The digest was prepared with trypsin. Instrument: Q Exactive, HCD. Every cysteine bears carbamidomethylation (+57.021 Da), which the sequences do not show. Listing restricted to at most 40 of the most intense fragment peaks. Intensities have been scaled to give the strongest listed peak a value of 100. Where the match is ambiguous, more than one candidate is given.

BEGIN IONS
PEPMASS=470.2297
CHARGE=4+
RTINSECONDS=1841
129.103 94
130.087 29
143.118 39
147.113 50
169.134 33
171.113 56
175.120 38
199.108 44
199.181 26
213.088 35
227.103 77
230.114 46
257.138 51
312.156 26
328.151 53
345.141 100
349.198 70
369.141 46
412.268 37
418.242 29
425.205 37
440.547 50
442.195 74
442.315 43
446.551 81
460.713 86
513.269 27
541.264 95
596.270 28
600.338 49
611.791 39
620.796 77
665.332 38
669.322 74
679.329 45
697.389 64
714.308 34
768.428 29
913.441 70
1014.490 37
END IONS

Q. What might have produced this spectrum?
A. TQDPVPPETPSDSDHKK
Confidence: near certain

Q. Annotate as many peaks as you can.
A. y1-H2O = 129.103, y1-NH3 = 130.087, y1 = 147.113, internal-TP-CO = 171.113, internal-TP = 199.108, b2-NH3 = 213.088, internal-PE = 227.103, b2 = 230.114, internal-DPV = 312.156, internal-PET = 328.151, b3 = 345.141, y3 = 412.268, internal-PPET = 425.205, b4 = 442.195, y12+++ = 446.551, a5 = 513.269, b5 = 541.264, y11-H2O++ = 611.791, y11++ = 620.796, y12++ = 669.322, y8 = 913.441, y9 = 1014.490

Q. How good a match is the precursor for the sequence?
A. m/z (calc) = 470.2273; error = +5.0 ppm.

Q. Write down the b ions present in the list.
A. b2, b3, b4 and b5.

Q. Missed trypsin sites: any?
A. 1 found, after K16.